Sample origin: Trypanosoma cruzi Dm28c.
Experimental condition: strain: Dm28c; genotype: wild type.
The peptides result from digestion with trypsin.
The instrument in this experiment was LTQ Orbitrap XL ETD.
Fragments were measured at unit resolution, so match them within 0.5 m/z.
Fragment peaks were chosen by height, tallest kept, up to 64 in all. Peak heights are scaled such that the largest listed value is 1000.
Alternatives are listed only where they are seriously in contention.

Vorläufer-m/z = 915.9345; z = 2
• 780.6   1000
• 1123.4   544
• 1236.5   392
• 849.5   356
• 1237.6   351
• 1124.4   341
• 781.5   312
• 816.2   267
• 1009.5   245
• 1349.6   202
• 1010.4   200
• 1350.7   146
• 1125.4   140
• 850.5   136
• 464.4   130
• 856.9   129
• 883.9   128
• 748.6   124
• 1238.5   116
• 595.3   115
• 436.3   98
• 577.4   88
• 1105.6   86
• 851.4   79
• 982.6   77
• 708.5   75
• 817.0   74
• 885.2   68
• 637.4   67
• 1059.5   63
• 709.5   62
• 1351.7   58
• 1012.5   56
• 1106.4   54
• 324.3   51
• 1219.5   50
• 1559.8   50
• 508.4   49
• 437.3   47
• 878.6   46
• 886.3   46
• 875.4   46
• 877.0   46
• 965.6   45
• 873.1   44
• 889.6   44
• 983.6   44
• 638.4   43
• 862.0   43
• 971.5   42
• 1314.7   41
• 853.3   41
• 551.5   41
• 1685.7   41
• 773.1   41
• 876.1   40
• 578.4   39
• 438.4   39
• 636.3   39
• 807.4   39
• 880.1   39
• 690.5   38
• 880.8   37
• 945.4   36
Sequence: EAAPIIINC[+57.0215]PDEM[+15.9949]DVK
Conf.: 99%
PTMs: carbamidomethylation on C9 and oxidation on M13 | Molecular formula: C77H127N19O28S2 | Calculated monoisotopic mass: 1829.8539 Da | Mass error: +0.3 ppm | Share of listed intensity explained: 63% | Bond coverage: 8 of 15 | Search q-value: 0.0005 | Protein's organism: Trypanosoma cruzi | Order not shown by the fragments: E1-A2, P4-I5, P10-E12, M13-K16
Fragment assignments:
mz,ion
508.4,y4
577.4,b6-H2O
578.4,b6-H2O M+1
595.3,b6
690.5,b7-H2O
708.5,b7
780.6,y13++
816.2,y14++
849.5,y7
850.5,y7 M+1
965.6,b9-NH3
982.6,b9
983.6,b9 M+1
1009.5,y8
1010.4,y8 M+1
1123.4,y9
1124.4,y9 M+1
1219.5,y10-NH3
1236.5,y10
1237.6,y10 M+1
1349.6,y11
1350.7,y11 M+1
1559.8,y13